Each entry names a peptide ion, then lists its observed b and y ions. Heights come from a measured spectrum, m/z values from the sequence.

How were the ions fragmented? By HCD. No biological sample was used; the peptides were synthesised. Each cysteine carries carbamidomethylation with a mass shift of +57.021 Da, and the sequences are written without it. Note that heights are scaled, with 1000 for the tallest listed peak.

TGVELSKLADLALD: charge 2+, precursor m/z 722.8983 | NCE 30
134.045 [110] y1
159.076 [190] b2
247.129 [1000] y2
258.145 [260] b3
387.187 [360] b4
500.271 [250] b5
507.777 [490] b10++
564.319 [340] b11++
587.304 [100] b6
599.838 [200] b12++
828.483 [200] b8
899.520 [200] b9
945.525 [160] y9
1014.547 [700] b10
1058.609 [120] y10
1127.631 [240] b11
1198.668 [630] b12

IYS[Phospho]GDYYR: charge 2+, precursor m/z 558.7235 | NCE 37
175.119 [470] y1
277.155 [430] b2
338.182 [170] y2
501.246 [1000] y3
616.273 [150] y4
673.294 [450] y5
840.292 [90] y6

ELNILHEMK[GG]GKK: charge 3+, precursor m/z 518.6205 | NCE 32
147.113 [220] y1
243.134 [50] b2
332.229 [100] y3
357.177 [40] b3
486.258 [780] y7++
542.800 [1000] y8++
574.367 [90] y4
599.342 [490] y9++
656.364 [900] y10++
704.374 [30] b11++
705.408 [150] y5
712.906 [120] y11++
720.404 [20] b6
834.450 [380] y6
971.509 [270] y7
980.487 [40] b8
1084.593 [90] y8